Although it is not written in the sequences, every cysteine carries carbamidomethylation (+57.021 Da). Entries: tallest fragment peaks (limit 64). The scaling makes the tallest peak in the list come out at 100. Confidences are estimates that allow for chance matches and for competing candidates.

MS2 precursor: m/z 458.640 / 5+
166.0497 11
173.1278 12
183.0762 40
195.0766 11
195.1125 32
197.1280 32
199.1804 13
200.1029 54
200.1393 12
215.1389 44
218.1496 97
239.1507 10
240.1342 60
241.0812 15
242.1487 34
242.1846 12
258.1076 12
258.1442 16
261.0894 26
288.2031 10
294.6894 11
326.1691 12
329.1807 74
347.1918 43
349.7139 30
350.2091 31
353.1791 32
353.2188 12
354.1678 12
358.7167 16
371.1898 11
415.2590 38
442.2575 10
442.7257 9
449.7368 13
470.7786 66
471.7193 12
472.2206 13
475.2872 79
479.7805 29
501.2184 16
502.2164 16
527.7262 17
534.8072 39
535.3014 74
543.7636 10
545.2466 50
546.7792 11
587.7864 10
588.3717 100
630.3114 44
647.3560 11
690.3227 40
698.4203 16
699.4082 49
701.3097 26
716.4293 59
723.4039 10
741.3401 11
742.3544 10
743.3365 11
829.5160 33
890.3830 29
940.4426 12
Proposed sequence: AQKDEEKMEIQ[Deamidated]EIQLKEAK [65%]; AQKDEEKMEIQEIQLKEAK as its M+1 isotope [30%]
A deamidated peptide is hard to tell from a heavier isotope of the unmodified one.
Protein match: Tropomyosin alpha-1 chain (TPM1, P09493)
Position in protein: 134-152
Protein's organism: Homo sapiens
Precursor neutral mass: 2288.164 Da
Peak annotations (first sequence): 588.3717 = y5, 218.1496 = y2, 475.2872 = y4, 329.1807 = y3-18, 535.3014 = y9-18(2+), 470.7786 = y8-18(2+), 240.1342 = internal EK-18, 716.4293 = y6, 200.1029 = b2, 545.2466 = b9(2+), 699.4082 = y6-17, 347.1918 = y3, 183.0762 = b2-17, 415.2590 = y7(2+), 242.1487 = internal IQ, 829.5160 = y7, 353.1791 = internal EIQ-18, 350.2091 = y6-17(2+), 349.7139 = y6-18(2+), 479.7805 = y8(2+), 701.3097 = b6, 261.0894 = internal ME, 698.4203 = y6-18, 502.2164 = internal KDEE, 258.1442 = internal EK, 358.7167 = y6(2+), 501.2184 = internal EIQ[Deamidated]E, 472.2206 = b8-18(2+)+i, 200.1393 = y2-18, 471.7193 = b8-18(2+), 242.1846 = internal LK, 371.1898 = internal EIQ, 294.6894 = y5(2+)

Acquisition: Organism(s): Homo sapiens. Proteolysis was carried out with trypsin. Note that fragmentation was by HCD.